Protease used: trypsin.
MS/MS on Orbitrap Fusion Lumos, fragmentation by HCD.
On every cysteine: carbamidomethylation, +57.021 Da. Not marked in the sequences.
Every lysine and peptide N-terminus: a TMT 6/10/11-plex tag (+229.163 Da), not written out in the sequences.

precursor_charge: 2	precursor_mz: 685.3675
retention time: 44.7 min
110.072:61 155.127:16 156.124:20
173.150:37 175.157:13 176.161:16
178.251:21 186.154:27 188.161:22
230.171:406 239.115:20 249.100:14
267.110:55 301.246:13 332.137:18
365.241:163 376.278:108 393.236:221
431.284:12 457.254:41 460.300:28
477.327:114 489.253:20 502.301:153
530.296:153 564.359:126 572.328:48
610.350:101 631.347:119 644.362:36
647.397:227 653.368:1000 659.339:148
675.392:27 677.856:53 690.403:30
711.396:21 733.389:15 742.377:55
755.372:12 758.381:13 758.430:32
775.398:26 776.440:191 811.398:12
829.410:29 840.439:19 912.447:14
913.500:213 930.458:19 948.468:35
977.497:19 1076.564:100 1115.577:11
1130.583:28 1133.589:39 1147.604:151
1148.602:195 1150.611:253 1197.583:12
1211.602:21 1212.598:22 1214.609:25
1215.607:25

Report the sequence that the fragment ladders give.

In neutral form, the 2+ precursor at m/z 685.3675 has a mass of 1368.720 Da.

Starting from water plus a proton (19.018), the y series reads from the C-terminus:
y1 376.278: +357.260 = K(+229.16)
y2 477.327: +101.049 = T
y3 564.359: +87.032 = S
y4 711.396: +147.037 = M(+15.99)
y5 840.439: +129.043 = E
y6 977.497: +137.058 = H
Gap between the last y ion and the whole peptide (MH+): 392.23 = Y with the terminal +229.16

b series read N-terminus first; origin at a proton (1.007):
b1 393.236: +392.229 = Y with the terminal +229.16
b2 530.296: +137.060 = H
b3 659.339: +129.043 = E

Sequence matched: YHEM(ox)STK (theoretical mass 1368.711 Da).

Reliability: near certain
Assignments: p-CH4SO^2+ at 653.368, tag ion at 230.171, y4-CH4SO at 647.397, b1 at 393.236, y6-CH4SO at 913.500, y5-CH4SO at 776.440, a1 at 365.241, a2 at 502.301, b2 at 530.296, b3 at 659.339, y3 at 564.359, a3 at 631.347, y2 at 477.327, y1 at 376.278, imm. H at 110.072, b4-CH4SO at 742.377, y6-CH4SO^2+ at 457.254, b5-CH4SO at 829.410, y2-NH3 at 460.300, y4 at 711.396, y6^2+ at 489.253, b6-CH4SO at 930.458, y5 at 840.439, y6 at 977.497